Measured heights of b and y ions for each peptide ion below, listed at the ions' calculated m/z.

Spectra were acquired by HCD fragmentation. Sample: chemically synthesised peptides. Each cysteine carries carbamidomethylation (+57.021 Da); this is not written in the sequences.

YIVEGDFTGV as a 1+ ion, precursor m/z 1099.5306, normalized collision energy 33
118.086|1 y1
175.108|3 y2
276.155|13 y3
277.155|100 b2
376.223|24 b3
423.224|4 y4
505.266|9 b4
562.287|3 b5
595.272|3 y6
677.314|9 b6
724.315|2 y7
823.383|1 y8
824.383|1 b7

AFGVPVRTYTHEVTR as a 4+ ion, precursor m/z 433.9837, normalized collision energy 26
175.119|2 y1
219.113|9 b2
276.134|2 b3
321.172|5 y5 2+
375.235|4 y3
453.577|100 y11 3+
486.600|7 y12 3+
504.278|8 y4
505.607|50 y13 3+
554.630|17 y14 3+
631.336|2 y10 2+
641.337|3 y5
679.862|96 y11 2+
729.397|1 y12 2+
757.907|4 y13 2+

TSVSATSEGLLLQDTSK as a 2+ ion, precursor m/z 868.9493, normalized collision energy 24
147.113|6 y1
189.087|15 b2
234.145|11 y2
288.155|11 b3
335.193|14 y3
375.187|18 b4
446.225|15 b5
450.219|42 y4
547.272|14 b6
578.278|53 y5
634.304|3 b7
646.341|6 y12 2+
691.362|70 y6
725.375|9 y14 2+
763.347|11 b8
774.909|21 y15 2+
804.446|67 y7
820.368|6 b9
917.530|21 y8
933.452|11 b10
974.552|97 y9
1046.536|15 b11
1103.594|52 y10
1159.620|8 b12
1190.626|94 y11
1287.679|6 b13
1291.674|100 y12
1362.711|39 y13
1402.706|3 b14
1449.743|61 y14
1548.812|6 y15

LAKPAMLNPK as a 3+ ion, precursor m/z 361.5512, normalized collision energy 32
147.113|32 y1
185.128|7 b2
244.166|100 y2
313.223|1 b3
358.208|37 y3
385.715|57 y7 2+
410.276|1 b4
449.763|5 y8 2+
471.293|30 y4
481.313|11 b5
602.333|33 y5
612.354|9 b6
673.370|39 y6
725.438|1 b7
770.423|92 y7

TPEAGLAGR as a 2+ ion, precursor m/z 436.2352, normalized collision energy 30
175.119|9 y1
199.108|30 b2
232.140|4 y2
303.178|15 y3
328.150|12 b3
385.711|100 y8 2+
399.187|3 b4
416.262|6 y4
473.283|47 y5
544.320|86 y6
673.363|75 y7
770.416|15 y8

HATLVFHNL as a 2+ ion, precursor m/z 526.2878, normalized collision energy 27
132.102|5 y1
209.103|89 b2
246.145|23 y2
310.151|10 b3
383.204|31 y3
403.719|71 b7 2+
423.235|9 b4
460.741|100 b8 2+
522.303|24 b5
530.272|21 y4
629.341|9 y5
669.372|57 b6
742.425|11 y6
806.431|20 b7
843.472|68 y7
914.509|33 y8

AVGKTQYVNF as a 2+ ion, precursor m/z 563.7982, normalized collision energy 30
166.086|52 y1
171.113|53 b2
228.134|3 b3
280.129|100 y2
293.171|2 b6 2+
356.229|7 b4
374.703|13 b7 2+
379.198|5 y3
424.237|3 b8 2+
457.277|6 b5
481.259|3 b9 2+
528.280|2 y9 2+
542.261|3 y4
585.336|25 b6
670.320|1 y5
748.399|64 b7
771.367|1 y6
847.467|55 b8
899.462|2 y7
956.484|48 y8
961.510|12 b9

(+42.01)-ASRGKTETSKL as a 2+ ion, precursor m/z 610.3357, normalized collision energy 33
132.102|2 y1
201.087|9 b2
260.197|21 y2
347.229|8 y3
357.188|4 b3
386.701|3 b7 2+
414.210|2 b4
437.225|3 b8 2+
448.277|5 y4
480.741|6 b9 2+
542.305|6 b5
544.788|100 b10 2+
577.319|2 y5
643.352|5 b6
772.395|17 b7
873.442|14 b8
960.474|22 b9

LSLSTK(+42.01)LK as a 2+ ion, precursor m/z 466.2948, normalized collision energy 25
147.113|5 y1
201.123|58 b2
260.197|4 y2
314.207|2 b3
366.237|16 y6 2+
401.239|4 b4
409.753|2 y7 2+
430.302|7 y3
531.350|22 y4
618.382|82 y5
672.393|2 b6
731.466|100 y6
818.498|80 y7

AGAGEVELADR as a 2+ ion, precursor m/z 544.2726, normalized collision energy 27
129.066|27 b2
175.119|12 y1
200.103|26 b3
257.124|15 b4
290.146|13 y2
351.693|5 y6 2+
361.183|32 y3
386.167|29 b5
416.214|2 y7 2+
444.725|5 y8 2+
474.267|39 y4
480.243|17 y9 2+
485.235|15 b6
508.754|11 y10 2+
603.310|100 y5
614.278|6 b7
702.378|100 y6
727.362|4 b8
798.399|1 b9
831.421|24 y7
888.442|61 y8
959.479|9 y9
1016.501|4 y10

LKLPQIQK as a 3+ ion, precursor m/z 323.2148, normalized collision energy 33
147.113|93 y1
242.186|100 b2
275.171|47 y2
307.187|26 y5 2+
355.270|92 b3
388.255|58 y3
516.314|10 y4
580.382|7 b5
613.367|99 y5
726.451|7 y6

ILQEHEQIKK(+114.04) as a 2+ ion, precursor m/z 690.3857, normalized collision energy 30
227.175|25 b2
261.156|100 y1
355.234|22 b3
389.251|70 y2
448.751|17 y6 2+
484.277|8 b4
502.335|20 y3
513.272|7 y7 2+
577.302|53 y8 2+
621.336|18 b5
630.393|13 y4
633.844|78 y9 2+
750.378|25 b6
759.436|38 y5
878.437|54 b7
896.495|58 y6
991.521|58 b8
1025.537|41 y7
1119.616|26 b9
1153.596|31 y8

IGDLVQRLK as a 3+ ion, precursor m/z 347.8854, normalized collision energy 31
147.113|18 y1
171.113|4 b2
260.197|6 y2
272.682|1 y4 2+
286.140|39 b3
322.216|17 y5 2+
378.758|30 y6 2+
416.298|13 y3
436.272|12 y7 2+
464.782|38 y8 2+
544.357|100 y4
643.425|79 y5
756.509|16 y6
782.452|4 b7

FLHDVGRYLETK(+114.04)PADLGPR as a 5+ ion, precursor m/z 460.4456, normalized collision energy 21
136.589|3 y2 2+
165.100|7 y3 2+
175.119|5 y1
199.613|3 b3 2+
221.642|9 y4 2+
257.126|7 b4 2+
261.160|5 b2
272.172|40 y2
329.193|100 y3
363.201|49 y7 2+
398.219|6 b3
410.880|8 b10 3+
442.277|51 y4
444.563|4 b11 3+
484.270|8 y8 2+
494.754|7 b8 2+
513.246|9 b4
525.276|16 b12 3+
534.793|9 y9 2+
551.296|15 b9 2+
557.304|46 y5
562.969|9 y14 3+
581.306|6 b14 3+
595.992|4 y15 3+
615.817|23 b10 2+
619.648|75 b15 3+
628.341|10 y6
657.343|14 b16 3+
666.341|20 b11 2+
676.350|5 b17 3+
725.394|28 y7
787.410|7 b12 2+